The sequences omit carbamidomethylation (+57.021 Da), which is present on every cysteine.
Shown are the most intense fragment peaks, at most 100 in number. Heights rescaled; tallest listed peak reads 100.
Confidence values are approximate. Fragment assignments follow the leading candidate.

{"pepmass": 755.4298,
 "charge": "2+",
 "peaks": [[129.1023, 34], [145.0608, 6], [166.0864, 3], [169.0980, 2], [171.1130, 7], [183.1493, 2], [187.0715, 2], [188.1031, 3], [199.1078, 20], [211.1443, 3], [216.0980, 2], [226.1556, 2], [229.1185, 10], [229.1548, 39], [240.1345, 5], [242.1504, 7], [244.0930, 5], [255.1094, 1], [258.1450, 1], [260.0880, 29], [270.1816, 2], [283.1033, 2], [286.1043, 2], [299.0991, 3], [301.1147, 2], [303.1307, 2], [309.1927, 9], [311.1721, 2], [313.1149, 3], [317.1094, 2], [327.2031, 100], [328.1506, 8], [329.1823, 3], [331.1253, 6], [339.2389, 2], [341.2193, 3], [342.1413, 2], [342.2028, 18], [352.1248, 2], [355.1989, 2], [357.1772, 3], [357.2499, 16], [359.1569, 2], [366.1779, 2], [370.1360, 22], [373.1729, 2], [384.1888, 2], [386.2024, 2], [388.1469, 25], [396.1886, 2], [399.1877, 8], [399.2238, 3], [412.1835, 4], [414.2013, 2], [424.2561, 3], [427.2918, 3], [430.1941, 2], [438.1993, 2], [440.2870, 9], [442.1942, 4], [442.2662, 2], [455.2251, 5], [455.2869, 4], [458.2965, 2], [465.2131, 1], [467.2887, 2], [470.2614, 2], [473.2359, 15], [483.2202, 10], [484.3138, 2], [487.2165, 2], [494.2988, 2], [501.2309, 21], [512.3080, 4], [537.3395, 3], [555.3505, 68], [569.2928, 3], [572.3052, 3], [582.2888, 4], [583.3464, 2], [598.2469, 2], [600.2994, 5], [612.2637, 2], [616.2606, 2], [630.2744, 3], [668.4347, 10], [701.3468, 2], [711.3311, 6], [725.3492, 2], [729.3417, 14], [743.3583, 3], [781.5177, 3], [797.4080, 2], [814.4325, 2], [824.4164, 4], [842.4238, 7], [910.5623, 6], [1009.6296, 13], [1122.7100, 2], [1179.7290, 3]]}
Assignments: int PTK 327.2031, y5 555.3505, y2 229.1548, b3 260.0880, b5 388.1469, b5-H2O 370.1360, b6 501.2309, int PT 199.1078, int IVE 342.2028, y3 357.2499, a6 473.2359, b8 729.3417, y9 1009.6296, b6-H2O 483.2202, int VE 229.1185, y6 668.4347, y4-H2O 440.2870, int PTK-H2O 309.1927, b9 842.4238, int GI 171.1130, int AGI 242.1504, b8-H2O 711.3311, b4 331.1253, y8 910.5623, b2 145.0608, b7 600.2994, int GDA 244.0930, int IVEL 455.2869, b9-H2O 824.4164, b7-H2O 582.2888, y11 1179.7290, b4-H2O 313.1149, int AGIV 341.2193, y5-H2O 537.3395, int GIVE 399.2238, int DAGI 357.1772, y2-H2O 211.1443, y7 781.5177, int PTKP 424.2561, a7 572.3052, a9 814.4325, int DA 187.0715, a4 303.1307, int GDAG 301.1147, y10 1122.7100, a8 701.3468, int KP 226.1556, int GIV 270.1816, y3-H2O 339.2389, y4 458.2965
Proposed sequence: SGDAGIVELIPTKPL (99%)
Formula: C68H116N16O22
Calculated monoisotopic mass: 1508.8450 Da
Share of listed intensity explained: 78%
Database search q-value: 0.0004
From protein: Elongation factor 1-alpha (eef-1A.1, P53013)
Residues: 396-410
Protein's organism: Caenorhabditis elegans
Cleavage: one end was not made by the enzyme
Residues the ladder does not order: S1-G2, P14-L15

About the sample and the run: Sampled organism(s): Caenorhabditis elegans. Experimental condition: strain: syp-4::ha(ie29); gfp::cosa-1(meIs8); genotype: HA-tagged SYP-4, GFP-tagged COSA-1; material: meiotic nuclei from germline; time: young adult (48 hours after L1); medium: peptone-enriched nematode growth medium with E. coli OP50; treatment: bait: anti-HA antibody (SYP-4::HA); extract: anti-HA immunoprecipitation, in-gel digestion. Cleaved with chymotrypsin.